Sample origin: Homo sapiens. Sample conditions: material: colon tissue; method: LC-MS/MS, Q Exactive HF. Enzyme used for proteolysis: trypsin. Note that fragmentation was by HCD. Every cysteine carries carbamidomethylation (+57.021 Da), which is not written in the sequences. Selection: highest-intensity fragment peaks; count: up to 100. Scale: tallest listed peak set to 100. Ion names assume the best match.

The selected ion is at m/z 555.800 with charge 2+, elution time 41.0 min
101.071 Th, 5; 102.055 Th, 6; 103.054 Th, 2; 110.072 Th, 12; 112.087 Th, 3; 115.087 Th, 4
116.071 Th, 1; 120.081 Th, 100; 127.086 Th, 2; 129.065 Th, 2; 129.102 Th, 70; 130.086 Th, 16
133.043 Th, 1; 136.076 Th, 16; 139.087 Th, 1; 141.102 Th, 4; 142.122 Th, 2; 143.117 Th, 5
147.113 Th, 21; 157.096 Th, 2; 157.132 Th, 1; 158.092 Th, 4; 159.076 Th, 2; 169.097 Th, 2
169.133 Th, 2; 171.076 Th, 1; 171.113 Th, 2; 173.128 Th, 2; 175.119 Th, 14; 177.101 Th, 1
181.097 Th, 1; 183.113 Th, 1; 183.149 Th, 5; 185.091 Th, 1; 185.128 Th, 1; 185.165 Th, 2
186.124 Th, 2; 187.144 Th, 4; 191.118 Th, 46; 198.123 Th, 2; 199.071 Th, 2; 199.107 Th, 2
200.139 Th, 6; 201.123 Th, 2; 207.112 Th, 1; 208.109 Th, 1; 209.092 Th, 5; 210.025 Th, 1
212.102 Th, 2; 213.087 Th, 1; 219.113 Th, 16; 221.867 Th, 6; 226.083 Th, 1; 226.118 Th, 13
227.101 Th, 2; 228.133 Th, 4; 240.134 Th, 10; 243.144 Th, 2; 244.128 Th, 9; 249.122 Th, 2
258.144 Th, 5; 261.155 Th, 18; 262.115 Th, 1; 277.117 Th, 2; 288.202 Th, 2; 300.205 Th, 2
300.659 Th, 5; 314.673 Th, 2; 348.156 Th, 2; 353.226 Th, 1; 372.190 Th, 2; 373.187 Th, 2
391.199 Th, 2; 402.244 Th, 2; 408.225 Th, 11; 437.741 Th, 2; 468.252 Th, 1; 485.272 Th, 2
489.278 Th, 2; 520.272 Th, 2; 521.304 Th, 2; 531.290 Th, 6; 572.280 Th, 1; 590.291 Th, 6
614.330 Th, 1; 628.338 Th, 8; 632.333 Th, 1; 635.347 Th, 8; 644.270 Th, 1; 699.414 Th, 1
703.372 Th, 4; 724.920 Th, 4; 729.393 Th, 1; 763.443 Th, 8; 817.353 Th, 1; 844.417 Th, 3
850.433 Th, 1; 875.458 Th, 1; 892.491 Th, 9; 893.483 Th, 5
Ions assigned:
- immonium E, 102.06
- immonium F, 120.08
- y(1)-H2O, 129.10
- y(1)-NH3, 130.09
- y(1), 147.11
- a(2), 191.12
- NI-CO internal, 200.14
- b(2), 219.11
- NI internal, 228.13
- EK-H2O internal, 240.13
- y(2)-H2O, 243.14
- y(2)-NH3, 244.13
- FE-CO internal, 249.12
- EK internal, 258.14
- y(2), 261.16
- FN internal, 262.12
- FE internal, 277.12
- b(3), 348.16
- y(3)-NH3, 391.20
- y(3), 408.23
- y(7)-H2O++, 437.74
- EKNI internal, 485.27
- y(8)++, 520.27
- y(4), 521.30
- b(5)-H2O, 572.28
- b(5), 590.29
- y(5), 635.35
- b(6), 703.37
- y(6), 763.44
- b(7), 850.43
- y(7)-NH3, 875.46
- y(7), 892.49
Shortlist:
1) AFEKNIFNK 0.99
Bonds covered: 8 of 8; Source protein: Coatomer subunit zeta-1 (COPZ1, P61923); Organism: Homo sapiens; Neutral mass: 1109.585 Da